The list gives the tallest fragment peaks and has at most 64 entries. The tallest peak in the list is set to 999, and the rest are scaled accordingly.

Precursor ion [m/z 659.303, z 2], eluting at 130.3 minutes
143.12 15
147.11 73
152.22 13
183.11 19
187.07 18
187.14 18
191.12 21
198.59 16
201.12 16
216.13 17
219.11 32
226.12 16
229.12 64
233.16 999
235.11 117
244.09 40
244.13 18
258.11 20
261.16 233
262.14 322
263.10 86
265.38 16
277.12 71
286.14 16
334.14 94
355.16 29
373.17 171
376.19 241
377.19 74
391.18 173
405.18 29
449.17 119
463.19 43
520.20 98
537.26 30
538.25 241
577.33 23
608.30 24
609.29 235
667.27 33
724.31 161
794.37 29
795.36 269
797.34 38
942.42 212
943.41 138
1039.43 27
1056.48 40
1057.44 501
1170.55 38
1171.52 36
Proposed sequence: FLDFADAFEDK, 99%
Mods: none; Share of listed intensity explained: 86%; Bond coverage: 10 of 10; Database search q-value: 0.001; From protein: A-type ATP synthase subunit B (atpB, R9T4G3); Position in protein: 403-413; Precursor neutral mass: 1316.591 Da
Peak annotations:
143.12 15 unassigned
147.11 73 y1
152.22 13 unassigned
183.11 19 unassigned
187.07 18 AD internal
187.14 18 unassigned
191.12 21 FA-28 internal
198.59 16 unassigned
201.12 16 LD-28 internal
216.13 17 unassigned
219.11 32 FA internal
226.12 16 unassigned
229.12 64 LD internal
233.16 999 a2
235.11 117 DF-28 internal
244.09 40 unassigned
244.13 18 y2-18
258.11 20 ADA internal
261.16 233 b2
262.14 322 y2
263.10 86 DF internal
265.38 16 unassigned
277.12 71 FE internal
286.14 16 unassigned
334.14 94 DFA internal
355.16 29 unassigned
373.17 171 y3-18
376.19 241 b3
377.19 74 unassigned
391.18 173 y3
405.18 29 FADA internal
449.17 119 DFAD internal
463.19 43 unassigned
520.20 98 unassigned
537.26 30 unassigned
538.25 241 y4
577.33 23 unassigned
608.30 24 unassigned
609.29 235 y5
667.27 33 unassigned
724.31 161 y6
794.37 29 unassigned
795.36 269 y7
797.34 38 unassigned
942.42 212 y8
943.41 138 unassigned
1039.43 27 y9-18
1056.48 40 b9
1057.44 501 y9
1170.55 38 y10
1171.52 36 unassigned

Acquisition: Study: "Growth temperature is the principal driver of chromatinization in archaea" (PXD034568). Experimental condition: organism: Methanomassiliicoccus luminyensis; strain: DSM 25720; material: cells; extract: whole cell extract; time: 10 days growth. Digestion protease: trypsin. Instrument: Q Exactive, HCD.